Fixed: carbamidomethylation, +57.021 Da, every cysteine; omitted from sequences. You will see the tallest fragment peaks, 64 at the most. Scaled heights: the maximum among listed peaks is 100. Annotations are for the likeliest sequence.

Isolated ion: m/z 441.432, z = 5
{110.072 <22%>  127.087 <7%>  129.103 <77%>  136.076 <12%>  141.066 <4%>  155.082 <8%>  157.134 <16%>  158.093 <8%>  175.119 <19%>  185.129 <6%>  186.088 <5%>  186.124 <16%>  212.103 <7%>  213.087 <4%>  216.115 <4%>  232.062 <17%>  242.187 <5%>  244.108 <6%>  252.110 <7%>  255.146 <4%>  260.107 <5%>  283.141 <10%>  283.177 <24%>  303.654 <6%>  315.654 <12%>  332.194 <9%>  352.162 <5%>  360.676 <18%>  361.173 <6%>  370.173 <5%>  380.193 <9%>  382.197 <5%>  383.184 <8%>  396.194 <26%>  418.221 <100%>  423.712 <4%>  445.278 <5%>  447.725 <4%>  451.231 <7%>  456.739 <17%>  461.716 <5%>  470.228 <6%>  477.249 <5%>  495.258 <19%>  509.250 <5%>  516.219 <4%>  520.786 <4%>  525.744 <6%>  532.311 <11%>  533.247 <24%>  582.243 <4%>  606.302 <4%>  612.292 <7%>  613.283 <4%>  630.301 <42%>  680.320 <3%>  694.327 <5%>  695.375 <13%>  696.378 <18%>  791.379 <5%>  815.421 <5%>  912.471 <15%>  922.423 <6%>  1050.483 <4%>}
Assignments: 175.119 [y(1) +R], 418.221 [y(3) +GW], 533.247 [y(4) +N[+0.9840]], 630.301 [y(5) +P], 315.654 [y(5)++], 815.421 [y(7) +GK], 912.471 [y(8) +P], 456.739 [y(8)++], 520.786 [y(9)++ +K], 155.082 [b(2) +PG], 212.103 [b(3) +G], 283.141 [b(4) +A], 370.173 [b(5) +S], 606.302 [b(7) +VH], 303.654 [b(7)++], 360.676 [b(8)++ +N], 791.379 [b(9) +A], 396.194 [b(9)++], 922.423 [b(10) +M], 461.716 [b(10)++], 1050.483 [b(11) +Q], 525.744 [b(11)++], 158.093 [y(1)-NH3], 516.219 [y(4)-NH3], 352.162 [b(5)-H2O], 451.231 [b(6)-H2O], 127.087 [a(2)], 255.146 [a(4)], 186.088 [internal NA], 186.124 [internal GK], 213.087 [internal PN[+0.9840]], 216.115 [internal GW-CO], 242.187 [internal LK], 244.108 [internal GW], 252.110 [internal HN], 260.107 [internal MQ], 283.177 [internal KPG], 495.258 [internal PGKPN[+0.9840]], 110.072 [imm(H)]
Best hit: PGGASVHNAMQLKPGKPN[+0.9840]GWR, probability 0.99
Modified residues: deamidation on N18; Calculated monoisotopic mass: 2202.1116 Da; Intensity explained: 65%; Bonds covered: 16 of 20; From protein: ADP-ribosylhydrolase ARH1 (ADPRH, P54922); Observed mass: 2202.124 Da

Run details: The analysed material came from Homo sapiens. These are HCD spectra.